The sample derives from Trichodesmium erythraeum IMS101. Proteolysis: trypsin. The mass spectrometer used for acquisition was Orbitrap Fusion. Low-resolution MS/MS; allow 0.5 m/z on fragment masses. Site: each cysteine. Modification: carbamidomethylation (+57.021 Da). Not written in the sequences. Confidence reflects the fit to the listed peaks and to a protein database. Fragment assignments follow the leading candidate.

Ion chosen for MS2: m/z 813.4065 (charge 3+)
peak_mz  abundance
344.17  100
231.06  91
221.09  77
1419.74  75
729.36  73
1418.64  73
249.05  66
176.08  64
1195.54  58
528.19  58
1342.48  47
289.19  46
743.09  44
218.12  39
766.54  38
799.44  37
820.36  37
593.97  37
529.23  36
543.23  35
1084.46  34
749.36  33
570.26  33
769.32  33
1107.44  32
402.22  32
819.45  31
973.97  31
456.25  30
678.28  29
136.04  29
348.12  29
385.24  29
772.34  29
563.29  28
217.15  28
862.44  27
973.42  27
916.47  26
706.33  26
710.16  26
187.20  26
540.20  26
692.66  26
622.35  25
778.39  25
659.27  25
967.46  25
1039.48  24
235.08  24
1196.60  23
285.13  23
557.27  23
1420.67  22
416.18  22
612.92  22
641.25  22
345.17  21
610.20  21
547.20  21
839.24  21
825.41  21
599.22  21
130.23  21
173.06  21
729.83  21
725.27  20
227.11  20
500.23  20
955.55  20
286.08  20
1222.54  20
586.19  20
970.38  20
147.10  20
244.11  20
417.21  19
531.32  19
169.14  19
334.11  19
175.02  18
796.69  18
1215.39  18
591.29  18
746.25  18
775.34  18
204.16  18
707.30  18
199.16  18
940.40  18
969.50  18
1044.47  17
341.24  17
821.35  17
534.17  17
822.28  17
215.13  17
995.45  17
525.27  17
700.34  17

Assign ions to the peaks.
147.10,y_1
218.12,y_2
221.09,a_2
231.06,b_2-H2O
249.05,b_2
289.19,y_3
334.11,a_3
344.17,b_3-H2O
385.24,y_4-NH3
402.22,y_4
531.32,y_5
678.28,y_6
710.16,y_14++ or b_13++
749.36,y_7
778.39,y_15++
862.44,y_8
916.47,y_9-NH3 or y_18++
973.97,y_19++
1039.48,y_20++
1107.44,y_11
1222.54,y_12
1418.64,b_13 or y_14

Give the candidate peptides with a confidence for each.
FTLMDGAFHPVDSSAIAFEIAAK (99%)

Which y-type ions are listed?
y1, y2, y3, y4, y5, y6, y7, y8, y11, y12, y15, y19 and y20.

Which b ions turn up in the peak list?
b2.